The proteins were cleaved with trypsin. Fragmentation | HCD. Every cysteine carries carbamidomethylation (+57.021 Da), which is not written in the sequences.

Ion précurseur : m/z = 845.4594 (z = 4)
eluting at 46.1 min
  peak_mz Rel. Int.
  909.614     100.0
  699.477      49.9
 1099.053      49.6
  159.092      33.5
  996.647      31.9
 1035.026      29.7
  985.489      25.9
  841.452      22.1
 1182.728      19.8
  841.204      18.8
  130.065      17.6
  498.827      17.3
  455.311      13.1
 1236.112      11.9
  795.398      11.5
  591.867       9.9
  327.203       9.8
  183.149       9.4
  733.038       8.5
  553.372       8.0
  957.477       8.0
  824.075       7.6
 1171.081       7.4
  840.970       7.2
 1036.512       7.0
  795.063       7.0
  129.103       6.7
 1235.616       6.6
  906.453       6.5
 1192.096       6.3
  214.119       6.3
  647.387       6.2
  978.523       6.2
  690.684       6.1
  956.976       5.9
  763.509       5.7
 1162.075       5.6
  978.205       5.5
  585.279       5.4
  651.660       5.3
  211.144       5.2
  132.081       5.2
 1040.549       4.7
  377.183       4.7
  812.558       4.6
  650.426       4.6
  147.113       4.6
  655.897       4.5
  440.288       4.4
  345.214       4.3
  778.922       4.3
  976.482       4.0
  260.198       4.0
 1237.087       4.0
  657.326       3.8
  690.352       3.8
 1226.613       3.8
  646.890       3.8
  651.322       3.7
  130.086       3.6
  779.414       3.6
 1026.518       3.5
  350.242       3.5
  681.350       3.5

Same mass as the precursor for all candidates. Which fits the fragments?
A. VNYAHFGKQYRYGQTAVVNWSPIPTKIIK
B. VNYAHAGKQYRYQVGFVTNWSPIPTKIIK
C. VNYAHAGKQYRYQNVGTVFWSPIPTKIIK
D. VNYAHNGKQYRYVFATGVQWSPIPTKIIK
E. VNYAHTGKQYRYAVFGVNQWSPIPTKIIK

D

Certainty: firm
Peaks accounted for:
- 147.113: y1 +K
- 260.198: y2 +I
- 699.477: y6
- 350.242: y6^2
- 812.558: y7 +I
- 909.614: y8 +P
- 455.311: y8^2
- 996.647: y9 +S
- 498.827: y9^2
- 1182.728: y10 +W
- 591.867: y10^2
- 655.897: y11^2 +Q
- 214.119: b2 +VN
- 377.183: b3 +Y
- 585.279: b5 +AH
- 906.453: b15^2
- 956.976: b16^2 +T
- 985.489: b17^2 +G
- 657.326: b17^3
- 1035.026: b18^2 +V
- 690.352: b18^3
- 1099.053: b19^2 +Q
- 733.038: b19^3
- 1192.096: b20^2 +W
- 795.063: b20^3
- 1235.616: b21^2 +S
- 824.075: b21^3
- 1040.549: b27^3
- 129.103: y1-18
- 130.086: y1-17
- 646.890: y11-18^2
- 647.387: y11-17^2
- 976.482: b17-18^2
- 1026.518: b18-17^2
- 1226.613: b21-18^2
- 841.204: p-17^4
- 183.149: internal PI-28
- 211.144: internal PI
- 327.203: internal PTK
- 440.288: internal IPTK
- 553.372: internal PTKII
- 650.426: internal PIPTKI
- 159.092: imm. W
- 690.684: b18^3 isotope
- 795.398: b20^3 isotope
- 841.452: p-17^4 isotope
- 957.477: b16^2 isotope
- 1236.112: b21^2 isotope